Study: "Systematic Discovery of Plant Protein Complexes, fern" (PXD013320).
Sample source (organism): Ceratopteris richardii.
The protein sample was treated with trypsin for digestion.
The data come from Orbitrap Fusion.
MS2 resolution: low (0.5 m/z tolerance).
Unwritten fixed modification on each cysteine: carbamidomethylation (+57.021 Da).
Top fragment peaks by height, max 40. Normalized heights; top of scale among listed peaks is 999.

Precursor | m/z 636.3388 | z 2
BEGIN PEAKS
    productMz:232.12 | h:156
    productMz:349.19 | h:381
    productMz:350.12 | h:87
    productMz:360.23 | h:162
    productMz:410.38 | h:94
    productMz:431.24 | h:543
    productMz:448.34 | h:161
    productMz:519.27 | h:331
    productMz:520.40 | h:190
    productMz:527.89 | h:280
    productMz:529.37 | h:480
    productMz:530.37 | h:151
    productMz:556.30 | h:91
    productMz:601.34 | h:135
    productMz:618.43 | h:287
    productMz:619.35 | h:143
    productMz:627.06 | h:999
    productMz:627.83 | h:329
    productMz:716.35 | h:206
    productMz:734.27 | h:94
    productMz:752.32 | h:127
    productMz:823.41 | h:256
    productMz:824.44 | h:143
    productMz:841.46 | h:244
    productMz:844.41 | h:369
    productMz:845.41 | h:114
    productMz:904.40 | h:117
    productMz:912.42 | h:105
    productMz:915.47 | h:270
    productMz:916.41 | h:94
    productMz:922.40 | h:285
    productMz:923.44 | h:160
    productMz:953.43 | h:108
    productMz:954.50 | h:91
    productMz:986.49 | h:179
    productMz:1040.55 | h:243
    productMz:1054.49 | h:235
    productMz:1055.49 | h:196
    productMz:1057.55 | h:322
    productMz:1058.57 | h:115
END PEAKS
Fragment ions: 232.12 y2; 360.23 y3; 431.24 y4; 601.34 y6; 716.35 y7; 844.41 y8; 915.47 y9; 986.49 y10; 1057.55 y11; 529.37 y11++; 556.30 b6; 841.46 b9; 912.42 b10; 1040.55 b11; 823.41 b9-H2O; 627.06 precursor-H2O++; 845.41 y8 iso1; 916.41 y9 iso1; 1058.57 y11 iso1
Shortlist:
  TIAAAQDAVAQGR | very high, 99%
Molecular formula: C52H90N18O19 | Calculated monoisotopic mass: 1270.6630 Da | Precursor error: +0.1 ppm | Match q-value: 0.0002 | Source protein: Inosine-5'-monophosphate dehydrogenase (KP509_29G073900, A0A8T2RA39) | Position in protein: 465-477 | Organism: Ceratopteris richardii | Precursor neutral mass: 1270.663 Da